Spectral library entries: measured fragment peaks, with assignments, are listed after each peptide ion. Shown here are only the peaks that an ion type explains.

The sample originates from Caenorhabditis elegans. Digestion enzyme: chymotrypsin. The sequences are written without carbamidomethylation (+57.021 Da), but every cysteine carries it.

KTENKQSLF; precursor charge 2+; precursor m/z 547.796
120.080,93 Imm-F
166.086,100 y1
230.150,21 b2
279.171,34 y2
311.172,12 internal QSL-H2O
326.181,11 internal KQS-H2O
329.182,23 internal QSL
344.193,39 internal KQS
359.193,18 b3
455.226,12 b4-H2O
456.209,30 b4-NH3
457.276,13 internal KQSL
465.256,10 b8^2+
473.236,33 b4
500.245,14 internal ENKQ
601.332,33 b5
622.359,18 y5
711.379,61 b6-H2O
729.389,22 b6
736.401,21 y6
798.411,39 b7-H2O
816.420,48 b7
865.445,20 y7
948.484,12 y8-H2O
966.491,31 y8
Certainty: 0.99

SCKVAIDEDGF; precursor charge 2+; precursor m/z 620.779
120.081,70 Imm-F
166.086,100 y1
205.097,6 y2-H2O
220.075,8 a2
223.108,55 y2
248.070,36 b2
299.209,5 internal KVA
300.157,6 internal AID
320.125,11 y3-H2O
338.135,9 y3
342.094,5 internal DED-H2O
358.160,5 internal IDE
360.105,16 internal DED
376.165,17 b3
412.293,9 internal KVAI
417.126,8 internal DEDG
447.240,6 a4
457.224,25 b4-H2O
473.188,5 internal IDED
475.235,41 b4
518.277,6 a5
528.267,4 b5-H2O
546.273,41 b5
564.196,5 y5-H2O
631.363,6 a6
659.357,20 b6
774.385,15 b7
903.425,4 b8
975.484,4 y9-H2O
993.494,4 y9
1018.457,4 b9
Certainty: 0.99